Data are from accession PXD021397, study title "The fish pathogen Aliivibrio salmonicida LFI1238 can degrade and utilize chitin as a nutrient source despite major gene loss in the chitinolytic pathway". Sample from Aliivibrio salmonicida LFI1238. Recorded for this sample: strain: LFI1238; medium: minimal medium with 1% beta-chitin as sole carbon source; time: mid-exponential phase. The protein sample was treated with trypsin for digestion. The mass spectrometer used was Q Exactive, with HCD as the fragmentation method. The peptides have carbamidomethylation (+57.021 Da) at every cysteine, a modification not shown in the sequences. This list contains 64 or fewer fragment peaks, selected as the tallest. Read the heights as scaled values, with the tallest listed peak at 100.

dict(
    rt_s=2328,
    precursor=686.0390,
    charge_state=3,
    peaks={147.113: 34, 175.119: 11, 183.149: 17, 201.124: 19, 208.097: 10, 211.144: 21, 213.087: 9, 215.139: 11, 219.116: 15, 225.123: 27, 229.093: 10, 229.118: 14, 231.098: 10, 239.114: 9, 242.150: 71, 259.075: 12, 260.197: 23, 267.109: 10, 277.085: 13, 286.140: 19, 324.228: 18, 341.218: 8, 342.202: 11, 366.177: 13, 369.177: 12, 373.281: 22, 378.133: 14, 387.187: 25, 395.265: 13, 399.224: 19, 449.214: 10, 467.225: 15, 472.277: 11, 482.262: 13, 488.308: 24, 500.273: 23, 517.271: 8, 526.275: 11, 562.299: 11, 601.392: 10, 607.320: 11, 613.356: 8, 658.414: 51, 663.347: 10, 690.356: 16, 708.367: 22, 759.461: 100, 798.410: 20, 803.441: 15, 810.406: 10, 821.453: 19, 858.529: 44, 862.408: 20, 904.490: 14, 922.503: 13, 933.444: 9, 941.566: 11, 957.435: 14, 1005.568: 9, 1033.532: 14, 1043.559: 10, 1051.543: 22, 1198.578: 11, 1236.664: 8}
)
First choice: IQVEHTITEM[Oxidation]VTGIDLIK
Reliability: secure, 99%
Chemical formula: C90H154N22O30S
Calculated mass: 2055.0922 Da
Explained intensity: 73%
Bonds covered: 15 of 17
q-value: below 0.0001
Source protein: Biotin carboxylase (accC, B6ENA2)
Precursor neutral mass: 2055.095 Da
Order not fixed by the main ion series: I1-Q2, E4-H5
What each peak is:
759.46 → y7
242.15 → b2
658.41 → y6
858.53 → y8
147.11 → y1
225.12 → b2-NH3
387.19 → internal-TGID
488.31 → y4
260.20 → y2
708.37 → b6
373.28 → y3
1051.54 → b9
821.45 → b7
399.22 → internal-GIDL
286.14 → internal-GID
201.12 → internal-VT
690.36 → b6-H2O
803.44 → b7-H2O
467.23 → internal-VEHT
229.12 → internal-VE
1033.53 → b9-H2O
904.49 → b8-H2O
378.13 → internal-TEM[Oxidation]
922.50 → b8
277.09 → internal-EM[Oxidation]
366.18 → internal-VEH
259.08 → internal-EM[Oxidation]-H2O
342.20 → internal-IDL
941.57 → y9-CH4SO
607.32 → b5
1198.58 → b10
526.28 → b9(2+)
215.14 → internal-TI
231.10 → internal-TE
267.11 → internal-EH
601.39 → y5
239.11 → internal-HT
1005.57 → y9
213.09 → internal-TE-H2O
517.27 → b9-H2O(2+)
341.22 → b3